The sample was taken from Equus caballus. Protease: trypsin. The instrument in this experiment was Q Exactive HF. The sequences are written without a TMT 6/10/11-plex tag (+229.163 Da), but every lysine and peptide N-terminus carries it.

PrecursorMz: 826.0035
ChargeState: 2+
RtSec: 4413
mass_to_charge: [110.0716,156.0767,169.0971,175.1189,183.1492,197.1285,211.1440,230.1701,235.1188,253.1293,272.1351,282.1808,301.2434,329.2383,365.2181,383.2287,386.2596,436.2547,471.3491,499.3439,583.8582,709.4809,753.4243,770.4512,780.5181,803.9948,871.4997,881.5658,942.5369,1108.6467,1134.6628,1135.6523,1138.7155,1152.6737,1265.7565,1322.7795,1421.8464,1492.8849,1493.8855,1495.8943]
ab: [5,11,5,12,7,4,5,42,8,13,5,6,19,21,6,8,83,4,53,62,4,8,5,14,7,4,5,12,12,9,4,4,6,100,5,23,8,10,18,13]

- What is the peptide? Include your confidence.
  VGIPIATPALTVNR (99%)

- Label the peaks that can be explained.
  175.1189 [y1] | 770.4512 [y7] | 871.4997 [y8] | 436.2547 [y8 2+] | 942.5369 [y9] | 1152.6737 [y11] | 1265.7565 [y12] | 1322.7795 [y13] | 329.2383 [b1] | 386.2596 [b2] | 499.3439 [b3] | 709.4809 [b5] | 780.5181 [b6] | 881.5658 [b7] | 272.1351 [y2-NH3] | 753.4243 [y7-NH3] | 1134.6628 [y11-H2O] | 1135.6523 [y11-NH3] | 301.2434 [a1] | 471.3491 [a3] | 169.0971 [internal-PA] | 183.1492 [internal-IP-CO] | 211.1440 [internal-IP] | 282.1808 [internal-PIA] | 383.2287 [internal-PIAT] | 230.1701 [tag ion]

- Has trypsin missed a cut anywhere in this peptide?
  No, none.

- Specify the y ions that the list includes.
  y1, y7, y8, y9, y11, y12 and y13.

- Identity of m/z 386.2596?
  That peak, m/z 386.2596, is b2: the first 2 residues (VG), charge 1+.

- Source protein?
  Mitochondrial 3-ketoacyl-CoA thiolase-like protein (ACAA2, K9K2H8), residues 77 to 90.